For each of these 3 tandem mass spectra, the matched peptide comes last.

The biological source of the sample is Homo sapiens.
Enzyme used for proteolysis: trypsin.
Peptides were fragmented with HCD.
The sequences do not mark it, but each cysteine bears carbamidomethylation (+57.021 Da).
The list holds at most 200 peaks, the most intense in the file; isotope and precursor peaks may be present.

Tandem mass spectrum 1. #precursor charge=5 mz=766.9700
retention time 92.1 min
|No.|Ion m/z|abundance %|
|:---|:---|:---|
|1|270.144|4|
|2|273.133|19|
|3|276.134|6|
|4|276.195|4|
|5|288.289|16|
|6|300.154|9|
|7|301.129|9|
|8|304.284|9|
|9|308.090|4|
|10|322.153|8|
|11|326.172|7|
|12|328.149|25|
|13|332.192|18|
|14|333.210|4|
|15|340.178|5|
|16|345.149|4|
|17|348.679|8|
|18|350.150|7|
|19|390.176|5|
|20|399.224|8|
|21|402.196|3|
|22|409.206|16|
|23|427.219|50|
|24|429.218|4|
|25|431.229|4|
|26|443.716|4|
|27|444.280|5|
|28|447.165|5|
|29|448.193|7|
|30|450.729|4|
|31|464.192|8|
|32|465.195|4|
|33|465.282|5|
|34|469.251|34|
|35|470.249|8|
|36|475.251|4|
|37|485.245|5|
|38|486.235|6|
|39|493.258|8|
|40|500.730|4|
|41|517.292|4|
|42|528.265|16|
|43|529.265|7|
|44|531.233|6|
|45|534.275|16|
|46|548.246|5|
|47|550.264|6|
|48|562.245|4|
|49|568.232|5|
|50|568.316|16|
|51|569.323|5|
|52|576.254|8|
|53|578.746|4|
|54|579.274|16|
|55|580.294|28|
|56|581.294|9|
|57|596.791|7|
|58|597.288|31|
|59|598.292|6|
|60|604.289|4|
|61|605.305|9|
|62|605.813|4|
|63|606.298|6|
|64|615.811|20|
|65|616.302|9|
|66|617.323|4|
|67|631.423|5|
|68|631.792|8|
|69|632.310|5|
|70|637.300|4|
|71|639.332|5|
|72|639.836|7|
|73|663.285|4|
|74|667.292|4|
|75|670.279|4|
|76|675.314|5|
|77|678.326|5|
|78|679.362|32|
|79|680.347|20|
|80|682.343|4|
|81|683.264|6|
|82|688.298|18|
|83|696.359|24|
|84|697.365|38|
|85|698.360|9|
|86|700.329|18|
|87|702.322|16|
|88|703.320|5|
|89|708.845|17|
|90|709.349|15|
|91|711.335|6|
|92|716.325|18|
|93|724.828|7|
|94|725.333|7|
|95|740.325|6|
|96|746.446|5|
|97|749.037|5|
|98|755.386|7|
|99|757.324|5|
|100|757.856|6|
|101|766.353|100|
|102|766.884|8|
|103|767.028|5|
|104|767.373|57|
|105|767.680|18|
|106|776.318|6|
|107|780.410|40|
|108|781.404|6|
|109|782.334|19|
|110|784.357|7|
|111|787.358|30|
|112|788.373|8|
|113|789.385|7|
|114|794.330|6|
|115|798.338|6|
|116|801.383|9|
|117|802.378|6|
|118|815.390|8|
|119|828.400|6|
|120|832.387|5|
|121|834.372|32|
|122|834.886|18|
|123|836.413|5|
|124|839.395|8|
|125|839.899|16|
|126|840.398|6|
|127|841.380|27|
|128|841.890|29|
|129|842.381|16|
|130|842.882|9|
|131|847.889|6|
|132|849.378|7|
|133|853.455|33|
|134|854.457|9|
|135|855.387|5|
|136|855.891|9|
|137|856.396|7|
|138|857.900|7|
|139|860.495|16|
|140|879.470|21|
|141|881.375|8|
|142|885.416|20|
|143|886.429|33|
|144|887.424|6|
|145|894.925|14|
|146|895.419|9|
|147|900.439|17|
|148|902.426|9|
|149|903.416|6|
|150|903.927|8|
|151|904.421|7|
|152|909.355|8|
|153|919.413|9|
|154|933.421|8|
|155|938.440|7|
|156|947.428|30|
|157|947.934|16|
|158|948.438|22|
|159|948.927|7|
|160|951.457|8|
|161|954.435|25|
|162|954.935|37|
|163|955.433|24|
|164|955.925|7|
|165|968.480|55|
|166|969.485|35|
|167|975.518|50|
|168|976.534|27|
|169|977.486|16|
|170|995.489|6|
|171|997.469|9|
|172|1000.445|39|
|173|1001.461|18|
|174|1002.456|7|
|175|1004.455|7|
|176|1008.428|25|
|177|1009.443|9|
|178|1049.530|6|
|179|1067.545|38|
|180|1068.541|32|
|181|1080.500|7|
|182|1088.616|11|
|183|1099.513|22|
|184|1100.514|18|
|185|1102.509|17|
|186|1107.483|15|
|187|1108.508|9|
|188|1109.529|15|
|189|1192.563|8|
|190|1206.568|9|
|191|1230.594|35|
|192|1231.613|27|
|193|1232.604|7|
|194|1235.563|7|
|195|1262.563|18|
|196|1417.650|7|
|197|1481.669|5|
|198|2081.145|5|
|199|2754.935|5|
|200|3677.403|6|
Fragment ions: 332.192 y3, 469.251 y4, 568.316 y5, 697.365 y6, 853.455 y8, 968.480 y9, 1067.545 y10, 534.275 y10^2+, 1230.594 y11, 615.811 y11^2+, 708.845 y12^2+, 839.395 y14^2+, 903.416 y15^2+, 1001.461 y26^3+, 679.362 y6-H2O, 680.347 y6-NH3, 340.178 y6-H2O^2+, 836.413 y8-NH3, 951.457 y9-NH3, 1049.530 y10-H2O, 700.329 y12-NH3^2+, 894.925 y15-NH3^2+, 326.172 int(PEV), 390.176 int(QFN), 427.219 int(PEVT), 464.192 int(NWY), 576.254 int(QFNW), 465.195 int(NWY) M+1, 569.323 y5 M+1, 709.349 y12^2+ M+1, 839.899 y14^2+ M+1, 840.398 y14^2+ M+2, 854.457 y8 M+1, 895.419 y15-NH3^2+ M+1, 969.485 y9 M+1, 1068.541 y10 M+1
ID: (ac)-TPEVTCVVVDVSQEDPEVQFNWYVDGVEVHNAK
Certainty: 90%
Not ruled out: none
Precursor mass error: +9.3 ppm
Share of listed intensity explained: 26%
Protein's organism: Homo sapiens
Order taken from the database: T1-V7, V8-V18, F20-N21, G26-V27, N31-K33

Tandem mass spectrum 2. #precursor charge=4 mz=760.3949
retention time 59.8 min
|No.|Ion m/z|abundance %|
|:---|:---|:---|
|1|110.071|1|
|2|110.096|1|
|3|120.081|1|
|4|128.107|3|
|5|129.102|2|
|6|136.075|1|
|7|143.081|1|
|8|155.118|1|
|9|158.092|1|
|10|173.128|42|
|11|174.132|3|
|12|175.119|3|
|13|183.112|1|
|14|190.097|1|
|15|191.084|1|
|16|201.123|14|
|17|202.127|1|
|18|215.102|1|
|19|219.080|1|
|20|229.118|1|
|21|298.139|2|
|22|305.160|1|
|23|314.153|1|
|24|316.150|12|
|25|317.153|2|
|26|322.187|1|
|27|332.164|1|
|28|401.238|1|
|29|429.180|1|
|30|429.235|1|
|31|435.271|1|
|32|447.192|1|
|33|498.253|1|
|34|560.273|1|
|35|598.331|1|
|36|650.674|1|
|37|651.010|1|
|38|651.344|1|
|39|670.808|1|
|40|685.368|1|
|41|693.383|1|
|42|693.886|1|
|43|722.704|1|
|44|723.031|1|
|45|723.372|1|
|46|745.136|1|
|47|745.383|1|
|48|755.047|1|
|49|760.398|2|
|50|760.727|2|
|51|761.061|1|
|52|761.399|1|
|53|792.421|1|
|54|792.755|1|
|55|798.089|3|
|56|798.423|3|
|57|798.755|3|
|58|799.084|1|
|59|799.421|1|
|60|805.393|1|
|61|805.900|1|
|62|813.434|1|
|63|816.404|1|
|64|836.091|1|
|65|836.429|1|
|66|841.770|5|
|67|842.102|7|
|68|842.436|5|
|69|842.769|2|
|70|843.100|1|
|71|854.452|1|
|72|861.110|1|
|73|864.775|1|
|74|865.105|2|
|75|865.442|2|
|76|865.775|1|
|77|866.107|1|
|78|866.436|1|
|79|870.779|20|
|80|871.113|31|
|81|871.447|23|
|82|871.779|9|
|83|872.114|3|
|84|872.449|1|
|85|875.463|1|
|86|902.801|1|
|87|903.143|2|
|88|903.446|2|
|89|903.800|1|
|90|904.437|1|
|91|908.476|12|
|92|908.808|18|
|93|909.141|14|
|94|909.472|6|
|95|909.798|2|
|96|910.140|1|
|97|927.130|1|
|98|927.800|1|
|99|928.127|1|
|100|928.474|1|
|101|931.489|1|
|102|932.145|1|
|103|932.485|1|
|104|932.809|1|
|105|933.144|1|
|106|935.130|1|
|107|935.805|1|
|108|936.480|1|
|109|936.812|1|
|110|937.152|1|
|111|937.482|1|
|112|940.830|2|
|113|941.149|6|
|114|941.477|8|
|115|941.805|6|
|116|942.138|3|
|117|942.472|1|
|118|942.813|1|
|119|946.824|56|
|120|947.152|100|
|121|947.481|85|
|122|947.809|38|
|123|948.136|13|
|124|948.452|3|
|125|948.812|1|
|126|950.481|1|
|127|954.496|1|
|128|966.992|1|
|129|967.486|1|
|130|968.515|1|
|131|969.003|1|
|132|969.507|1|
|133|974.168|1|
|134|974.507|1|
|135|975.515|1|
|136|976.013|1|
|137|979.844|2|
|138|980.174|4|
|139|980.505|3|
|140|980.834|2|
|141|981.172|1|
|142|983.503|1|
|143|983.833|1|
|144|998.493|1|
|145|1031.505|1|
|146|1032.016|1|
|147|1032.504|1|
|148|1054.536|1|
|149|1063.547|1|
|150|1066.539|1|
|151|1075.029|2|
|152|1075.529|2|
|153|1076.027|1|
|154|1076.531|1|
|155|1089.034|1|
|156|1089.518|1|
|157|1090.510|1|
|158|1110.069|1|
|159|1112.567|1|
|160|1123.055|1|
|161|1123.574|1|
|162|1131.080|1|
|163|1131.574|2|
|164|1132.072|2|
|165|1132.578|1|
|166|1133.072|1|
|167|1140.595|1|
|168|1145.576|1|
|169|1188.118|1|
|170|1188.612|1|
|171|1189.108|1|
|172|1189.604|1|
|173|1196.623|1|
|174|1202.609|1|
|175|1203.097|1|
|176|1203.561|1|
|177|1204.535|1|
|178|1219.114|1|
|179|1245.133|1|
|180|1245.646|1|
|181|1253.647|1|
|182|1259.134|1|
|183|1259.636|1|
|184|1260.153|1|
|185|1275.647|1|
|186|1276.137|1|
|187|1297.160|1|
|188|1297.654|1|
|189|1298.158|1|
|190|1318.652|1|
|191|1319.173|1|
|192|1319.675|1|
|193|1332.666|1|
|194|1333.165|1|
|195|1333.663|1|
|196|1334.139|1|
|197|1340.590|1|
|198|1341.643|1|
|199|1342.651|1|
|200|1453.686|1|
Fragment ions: 175.119 y1, 322.187 y2, 435.271 y3, 598.331 y4, 685.368 y5, 816.404 y6, 903.446 y7, 1089.518 y9, 1203.561 y10, 1340.590 y11, 670.808 y11^2+, 1453.686 y12, 805.393 y13^2+, 650.674 y16^3+, 722.704 y18^3+, 1196.623 y20^2+, 798.089 y20^3+, 841.770 y21^3+, 870.779 y22^3+, 908.476 y23^3+, 946.824 y24^3+, 979.844 y25^3+, 201.123 b2, 316.150 b3, 429.235 b4, 158.092 y1-NH3, 305.160 y2-NH3, 931.489 y15-NH3^2+, 966.992 y16-NH3^2+, 1031.505 y17-NH3^2+, 1075.029 y18-NH3^2+, 1131.080 y19-H2O^2+, 1131.574 y19-NH3^2+, 1188.118 y20-NH3^2+, 1253.647 y21-NH3^2+, 1297.160 y22-NH3^2+, 183.112 b2-H2O, 298.139 b3-H2O, 498.253 b5-H2O, 173.128 a2, 401.238 a4, 760.398 precursor^4+, 191.084 int(SM-CO), 215.102 int(VD), 219.080 int(SM), 229.118 int(DI), 314.153 int(ISM-H2O), 332.164 int(ISM), 447.192 int(DISM), 110.071 immonium H, 120.081 immonium F, 136.075 immonium Y, 174.132 a2 M+1, 202.127 b2 M+1, 317.153 b3 M+1, 651.010 y16^3+ M+1, 651.344 y16^3+ M+2, 798.423 y20^3+ M+1, 798.755 y20^3+ M+2, 799.084 y20^3+ M+3, 805.900 y13^2+ M+1, 842.102 y21^3+ M+1, 842.436 y21^3+ M+2, 842.769 y21^3+ M+3, 871.113 y22^3+ M+1, 871.447 y22^3+ M+2, 871.779 y22^3+ M+3, 908.808 y23^3+ M+1, 909.141 y23^3+ M+2, 909.472 y23^3+ M+3, 947.152 y24^3+ M+1, 947.481 y24^3+ M+2, 947.809 y24^3+ M+3, 967.486 y16-NH3^2+ M+1, 980.174 y25^3+ M+1, 980.505 y25^3+ M+2, 980.834 y25^3+ M+3, 1032.016 y17-NH3^2+ M+1, 1075.529 y18-NH3^2+ M+1, 1076.027 y18-NH3^2+ M+2, 1076.531 y18-NH3^2+ M+3, 1132.072 y19-NH3^2+ M+1, 1132.578 y19-NH3^2+ M+2, 1133.072 y19-NH3^2+ M+3, 1188.612 y20-NH3^2+ M+1, 1189.108 y20-NH3^2+ M+2, 1189.604 y20-NH3^2+ M+3, 1297.654 y22-NH3^2+ M+1, 1298.158 y22-NH3^2+ M+2
ID: TVDISMILSEAIRRIHNGESMSYLFR
Certainty: 99%
Not ruled out: none
Precursor mass error: +0.9 ppm
Share of listed intensity explained: 84%
Protein's organism: Homo sapiens
Order taken from the database: S9-E10, A11-R13, G18-E19

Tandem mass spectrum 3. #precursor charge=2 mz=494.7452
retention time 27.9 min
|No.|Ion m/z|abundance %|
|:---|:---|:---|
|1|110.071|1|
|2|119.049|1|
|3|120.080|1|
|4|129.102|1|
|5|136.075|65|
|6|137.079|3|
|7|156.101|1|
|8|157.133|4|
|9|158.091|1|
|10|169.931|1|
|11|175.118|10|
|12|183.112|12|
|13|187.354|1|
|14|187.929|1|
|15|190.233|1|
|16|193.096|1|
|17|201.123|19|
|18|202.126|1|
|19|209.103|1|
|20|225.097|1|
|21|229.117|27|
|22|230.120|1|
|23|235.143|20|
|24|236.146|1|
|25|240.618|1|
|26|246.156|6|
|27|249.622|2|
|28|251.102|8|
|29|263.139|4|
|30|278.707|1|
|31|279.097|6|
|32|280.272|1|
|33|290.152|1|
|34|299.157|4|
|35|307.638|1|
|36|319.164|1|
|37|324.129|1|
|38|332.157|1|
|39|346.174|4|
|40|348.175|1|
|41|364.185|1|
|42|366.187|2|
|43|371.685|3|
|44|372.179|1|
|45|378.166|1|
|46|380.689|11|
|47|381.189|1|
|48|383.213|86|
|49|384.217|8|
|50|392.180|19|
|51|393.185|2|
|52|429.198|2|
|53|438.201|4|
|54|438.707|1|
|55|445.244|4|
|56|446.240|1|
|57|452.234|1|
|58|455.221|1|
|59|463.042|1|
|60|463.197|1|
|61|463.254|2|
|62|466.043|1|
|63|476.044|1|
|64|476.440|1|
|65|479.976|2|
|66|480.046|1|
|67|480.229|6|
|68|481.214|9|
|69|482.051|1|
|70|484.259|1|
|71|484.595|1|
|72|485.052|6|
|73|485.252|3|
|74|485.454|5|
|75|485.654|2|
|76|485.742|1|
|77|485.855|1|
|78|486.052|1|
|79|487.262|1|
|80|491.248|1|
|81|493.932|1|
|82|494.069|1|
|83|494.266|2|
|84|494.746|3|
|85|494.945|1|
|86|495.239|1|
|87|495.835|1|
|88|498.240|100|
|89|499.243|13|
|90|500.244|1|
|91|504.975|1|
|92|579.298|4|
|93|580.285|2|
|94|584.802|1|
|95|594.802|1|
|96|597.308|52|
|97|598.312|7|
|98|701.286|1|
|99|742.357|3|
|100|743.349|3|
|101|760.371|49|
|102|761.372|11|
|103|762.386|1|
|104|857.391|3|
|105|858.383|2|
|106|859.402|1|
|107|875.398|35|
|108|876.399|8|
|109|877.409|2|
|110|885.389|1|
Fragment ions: 175.118 y1, 246.156 y2, 383.213 y3, 498.240 y4, 249.622 y4^2+, 597.308 y5, 299.157 y5^2+, 760.371 y6, 380.689 y6^2+, 875.398 y7, 438.201 y7^2+, 229.117 b2, 392.180 b3, 491.248 b4, 158.091 y1-NH3, 366.187 y3-NH3, 480.229 y4-H2O, 481.214 y4-NH3, 580.285 y5-NH3, 743.349 y6-NH3, 372.179 y6-NH3^2+, 857.391 y7-H2O, 429.198 y7-H2O^2+, 201.123 a2, 364.185 a3, 463.254 a4, 485.742 precursor-H2O^2+, 494.746 precursor^2+, 209.103 int(HA), 235.143 int(YV-CO), 251.102 int(DY-CO), 263.139 int(YV), 279.097 int(DY), 324.129 int(N(deam)HA), 378.166 int(DYV), 110.071 immonium H, 136.075 immonium Y, 137.079 immonium Y M+1, 202.126 a2 M+1, 230.120 b2 M+1, 236.146 int(YV-CO) M+1, 381.189 y6^2+ M+1, 384.217 y3 M+1, 393.185 b3 M+1, 438.707 y7^2+ M+1, 499.243 y4 M+1, 500.244 y4 M+2, 598.312 y5 M+1, 761.372 y6 M+1, 876.399 y7 M+1, 877.409 y7 M+2
ID: LDYVN(deam)HAR
Certainty: 99%
Not ruled out: none
Precursor mass error: -1.6 ppm
Share of listed intensity explained: 88%
Protein's organism: Homo sapiens
Order taken from the database: none